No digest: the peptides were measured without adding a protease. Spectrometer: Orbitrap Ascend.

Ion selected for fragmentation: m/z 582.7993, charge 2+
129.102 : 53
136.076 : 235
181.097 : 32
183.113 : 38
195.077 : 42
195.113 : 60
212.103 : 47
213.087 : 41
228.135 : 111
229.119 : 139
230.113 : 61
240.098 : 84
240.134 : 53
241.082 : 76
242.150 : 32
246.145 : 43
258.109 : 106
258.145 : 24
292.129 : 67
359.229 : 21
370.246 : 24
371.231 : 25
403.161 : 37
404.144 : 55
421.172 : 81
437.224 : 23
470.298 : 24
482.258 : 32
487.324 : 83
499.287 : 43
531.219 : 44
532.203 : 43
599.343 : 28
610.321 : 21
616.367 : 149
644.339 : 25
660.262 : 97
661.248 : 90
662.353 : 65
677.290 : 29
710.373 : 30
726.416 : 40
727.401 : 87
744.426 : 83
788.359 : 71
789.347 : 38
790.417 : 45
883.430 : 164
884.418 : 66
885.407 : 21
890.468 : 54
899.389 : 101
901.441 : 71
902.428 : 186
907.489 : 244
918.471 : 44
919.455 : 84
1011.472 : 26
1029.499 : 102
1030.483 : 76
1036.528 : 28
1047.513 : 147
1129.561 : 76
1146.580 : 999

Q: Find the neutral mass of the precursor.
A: The m/z less the proton mass (1.00728), all multiplied by 2, is 1163.584 Da.

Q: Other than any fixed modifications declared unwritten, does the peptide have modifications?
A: No, nothing to report.

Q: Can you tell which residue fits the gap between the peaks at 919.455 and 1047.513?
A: The gap comes to 128.058. The residue that fits is glutamine (Q), residue mass 128.059.

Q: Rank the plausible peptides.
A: QEYQEKLQV
P(correct): 99%

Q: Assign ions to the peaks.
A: 136.076 is imm. Y; 228.135 is y2-H2O; 229.119 is y2-NH3; 230.113 is a2; 240.098 is b2-H2O; 240.134 is int. EK-H2O; 241.082 is b2-NH3; 242.150 is int. LQ; 246.145 is y2; 258.109 is b2; 258.145 is int. EK; 292.129 is int. YQ; 359.229 is y3; 370.246 is int. KLQ; 371.231 is int. EKL; 403.161 is b3-H2O; 404.144 is b3-NH3; 421.172 is b3; 470.298 is y4-NH3; 487.324 is y4; 499.287 is int. QEKL; 531.219 is b4-H2O; 532.203 is b4-NH3; 599.343 is y5-NH3; 616.367 is y5; 660.262 is b5-H2O; 661.248 is b5-NH3; 726.416 is y6-H2O; 727.401 is y6-NH3; 744.426 is y6; 788.359 is b6-H2O; 789.347 is b6-NH3; 890.468 is y7-NH3; 901.441 is b7-H2O; 902.428 is b7-NH3; 907.489 is y7; 919.455 is b7; 1029.499 is b8-H2O; 1030.483 is b8-NH3; 1036.528 is y8; 1047.513 is b8

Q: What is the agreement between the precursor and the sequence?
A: That is an error of +1.5 ppm, since the calculated m/z is 582.7984.